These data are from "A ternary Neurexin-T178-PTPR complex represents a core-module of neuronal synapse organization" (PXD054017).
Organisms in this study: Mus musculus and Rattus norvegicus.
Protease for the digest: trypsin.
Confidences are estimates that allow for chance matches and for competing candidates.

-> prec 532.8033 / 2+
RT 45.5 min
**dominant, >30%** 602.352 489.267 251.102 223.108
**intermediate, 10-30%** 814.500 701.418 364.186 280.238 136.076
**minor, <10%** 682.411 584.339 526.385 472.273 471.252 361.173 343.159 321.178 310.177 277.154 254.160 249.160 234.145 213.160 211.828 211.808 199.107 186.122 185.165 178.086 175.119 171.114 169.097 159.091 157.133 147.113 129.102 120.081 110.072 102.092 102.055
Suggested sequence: SYLVLPASSK
Match probability: 99%
Modifications: none | Molecular formula: C49H81N11O15 | Theoretical neutral mass: 1063.5914 Da | Precursor mass error: +0.6 ppm | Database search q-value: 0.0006 | Taxon: Rattus norvegicus | Observed mass: 1063.592 Da | Order not fixed by the main ion series: S1-Y2, P6-A7
Interpreted peaks:
m/z 129.102: y(1)-H2O
m/z 136.076: Y immonium
m/z 147.113: y(1)
m/z 169.097: internal-PA
m/z 185.165: internal-LV-CO
m/z 213.160: internal-LV
m/z 223.108: a(2)
m/z 234.145: y(2)
m/z 249.160: internal-YL-CO
m/z 251.102: b(2)
m/z 277.154: internal-YL
m/z 321.178: y(3)
m/z 343.159: internal-PASS
m/z 364.186: b(3)
m/z 471.252: y(5)-H2O
m/z 489.267: y(5)
m/z 584.339: y(6)-H2O
m/z 602.352: y(6)
m/z 701.418: y(7)
m/z 814.500: y(8)